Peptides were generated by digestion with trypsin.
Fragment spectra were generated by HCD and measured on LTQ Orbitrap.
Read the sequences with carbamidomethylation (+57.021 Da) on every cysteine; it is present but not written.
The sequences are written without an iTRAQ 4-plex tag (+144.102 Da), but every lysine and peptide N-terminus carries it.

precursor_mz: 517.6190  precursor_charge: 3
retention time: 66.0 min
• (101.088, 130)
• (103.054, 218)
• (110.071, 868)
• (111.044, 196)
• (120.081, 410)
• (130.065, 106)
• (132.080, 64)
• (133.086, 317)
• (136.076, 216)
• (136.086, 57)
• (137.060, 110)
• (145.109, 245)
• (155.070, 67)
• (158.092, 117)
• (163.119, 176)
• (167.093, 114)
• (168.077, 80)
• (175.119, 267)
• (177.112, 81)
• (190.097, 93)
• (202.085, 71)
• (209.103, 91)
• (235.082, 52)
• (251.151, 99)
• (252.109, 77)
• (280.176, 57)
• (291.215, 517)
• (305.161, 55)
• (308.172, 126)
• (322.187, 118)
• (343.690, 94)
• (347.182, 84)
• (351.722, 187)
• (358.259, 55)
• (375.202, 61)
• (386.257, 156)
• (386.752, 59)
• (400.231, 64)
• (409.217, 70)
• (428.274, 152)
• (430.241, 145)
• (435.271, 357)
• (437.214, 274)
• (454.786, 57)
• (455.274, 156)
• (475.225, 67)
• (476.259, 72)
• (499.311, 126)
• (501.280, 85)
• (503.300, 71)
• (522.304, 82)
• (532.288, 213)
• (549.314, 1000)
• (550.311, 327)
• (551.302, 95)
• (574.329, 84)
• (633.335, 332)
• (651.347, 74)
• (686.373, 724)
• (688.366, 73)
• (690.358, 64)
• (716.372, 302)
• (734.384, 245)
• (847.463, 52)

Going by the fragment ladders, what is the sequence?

For the precursor at m/z 517.6190 in charge state 3+, the neutral mass is 1549.835 Da.

y ladder, read from the C-terminal end, beginning with water plus a proton (19.018):
y1 175.119: +156.101 = R
y2 322.187: +147.068 = F
y3 435.271: +113.084 = L/I
y4 549.314: +114.043 = N
y5 686.373: +137.059 = H
Delta mass, final y ion to intact peptide (MH+): 864.47 = an open gap

b ladder, starting at 1.007 for a proton, read from the N-terminus:
b1 308.172: +307.165 = Y with the terminal +144.10
b2 437.214: +129.042 = E
b4 651.347: +214.133 = a gap consistent with L/I + T

Across the two ladders, b 651.347 to the complement of y 686.373: 214.13 = a gap consistent with L/I + T

The steps fix YE[214.133][214.13]HNLFR, where a mass stands for residues that they leave open. L = Leu or Ile.

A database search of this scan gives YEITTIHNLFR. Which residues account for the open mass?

The gap of 214.133 is IT, calculated 214.132.
The gap of 214.13 is TI, calculated 214.132.
Total: 1549.837 Da calculated, 1549.835 Da from the precursor.

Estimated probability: 99%
Annotated peaks: y1 (175.119), y2 (322.187), y3 (435.271), y4 (549.314), y5 (686.373), y5 2+ (343.690), y6 2+ (400.231), y8 2+ (501.280), b1 (308.172), b2 (437.214), b4 (651.347), y1-NH3 (158.092), y2-NH3 (305.161), b3-H2O (532.288), b4-H2O (633.335), b5-H2O (734.384), b6-H2O (847.463), a1 (280.176), a2 (409.217), a3 (522.304), internal-IH (251.151), internal-HN (252.109), internal-NLF (375.202), H immonium (110.071), F immonium (120.081), Y immonium (136.076), cleaved tag (145.109)